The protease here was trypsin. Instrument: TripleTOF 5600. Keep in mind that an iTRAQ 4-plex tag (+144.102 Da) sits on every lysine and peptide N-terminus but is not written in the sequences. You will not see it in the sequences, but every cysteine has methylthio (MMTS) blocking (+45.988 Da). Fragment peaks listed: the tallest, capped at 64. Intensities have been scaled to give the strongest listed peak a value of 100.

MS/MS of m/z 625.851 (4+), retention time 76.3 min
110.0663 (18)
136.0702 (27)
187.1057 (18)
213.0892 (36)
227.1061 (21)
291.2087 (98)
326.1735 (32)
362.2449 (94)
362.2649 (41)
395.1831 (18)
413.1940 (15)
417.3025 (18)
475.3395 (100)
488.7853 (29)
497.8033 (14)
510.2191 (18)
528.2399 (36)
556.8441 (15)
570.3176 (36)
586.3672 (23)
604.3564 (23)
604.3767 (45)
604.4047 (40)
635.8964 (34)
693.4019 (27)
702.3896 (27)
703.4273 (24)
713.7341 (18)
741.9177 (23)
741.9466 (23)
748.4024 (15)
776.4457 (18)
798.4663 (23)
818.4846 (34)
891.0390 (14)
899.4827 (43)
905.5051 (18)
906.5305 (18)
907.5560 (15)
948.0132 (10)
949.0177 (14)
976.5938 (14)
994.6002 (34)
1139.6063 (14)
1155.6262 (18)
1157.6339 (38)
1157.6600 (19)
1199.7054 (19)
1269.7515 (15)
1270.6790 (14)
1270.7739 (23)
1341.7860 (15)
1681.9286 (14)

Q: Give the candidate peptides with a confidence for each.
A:
* KFETLSYLPDLSDVELAK (prob. 99%)

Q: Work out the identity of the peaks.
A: [(213.09, "int(PD)"), (326.17, "int(LPD)"), (362.24, "y2"), (417.30, "b1"), (475.34, "y3"), (488.79, "b6-H2O^2+"), (497.80, "b6^2+"), (570.32, "b7-H2O^2+"), (586.37, "y4-H2O"), (604.38, "y4"), (741.92, "b10^2+"), (776.45, "b4-H2O"), (818.48, "y6"), (899.48, "b13^2+"), (905.51, "y7"), (907.56, "b5"), (949.02, "b14^2+"), (994.60, "b6"), (1157.63, "b7")]

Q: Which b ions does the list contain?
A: b1, b5, b6, b7, b10, b13 and b14.

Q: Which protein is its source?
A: Ribulose bisphosphate carboxylase small subunit 2B, chloroplastic (RBCS-2B, P10797), residues 66 to 83; number of other genes with the same peptide: 3.